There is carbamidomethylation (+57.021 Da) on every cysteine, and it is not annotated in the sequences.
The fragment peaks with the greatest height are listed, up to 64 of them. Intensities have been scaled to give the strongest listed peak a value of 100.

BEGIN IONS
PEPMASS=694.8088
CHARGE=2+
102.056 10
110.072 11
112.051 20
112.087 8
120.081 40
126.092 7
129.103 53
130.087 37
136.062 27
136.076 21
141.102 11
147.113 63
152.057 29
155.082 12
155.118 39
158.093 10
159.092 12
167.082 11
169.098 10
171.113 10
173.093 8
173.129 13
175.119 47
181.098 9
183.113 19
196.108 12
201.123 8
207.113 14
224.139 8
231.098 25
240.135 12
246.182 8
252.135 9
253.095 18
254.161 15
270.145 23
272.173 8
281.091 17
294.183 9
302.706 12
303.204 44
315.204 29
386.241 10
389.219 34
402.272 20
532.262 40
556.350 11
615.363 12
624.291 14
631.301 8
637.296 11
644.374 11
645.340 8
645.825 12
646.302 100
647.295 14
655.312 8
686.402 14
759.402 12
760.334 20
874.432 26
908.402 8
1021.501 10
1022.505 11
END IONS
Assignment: S(ph)LSFDDNQVGVK
Certainty: medium
Runners-up: SLS(ph)FDDNQVGVK (very low)
Protein: Small oligopeptide transporter (NCU10763, A7UVS7)
Protein positions: 101-112
Fragment ions for the leading candidate:
| m/z | ion |
|---|---|
| 120.081 | imm(F) |
| 129.103 | y1-H2O |
| 130.087 | y1-NH3 |
| 147.113 | y1 |
| 183.113 | b2-H3PO4 |
| 246.182 | y2 |
| 253.095 | a2 |
| 270.145 | b3-H3PO4 |
| 281.091 | b2 |
| 303.204 | y3 |
| 402.272 | y4 |
| 644.374 | y6 |
| 645.825 | prec-H3PO4++ |
| 759.402 | y7 |
| 874.432 | y8 |
| 1021.501 | y9 |
| 1022.505 | y9 isotope |

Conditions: The sample under study is from Neurospora crassa. The sample: strain: FGSC 2489; genotype: wild type; medium: Vogel's salts, pre-grown on 2% sucrose; treatment: D-galacturonic acid + L-rhamnose; dose: 1 mM each; time: 2 minute; extract: IMAC phosphopeptide enrichment. Protease for the digest: trypsin. Instrument: Q Exactive.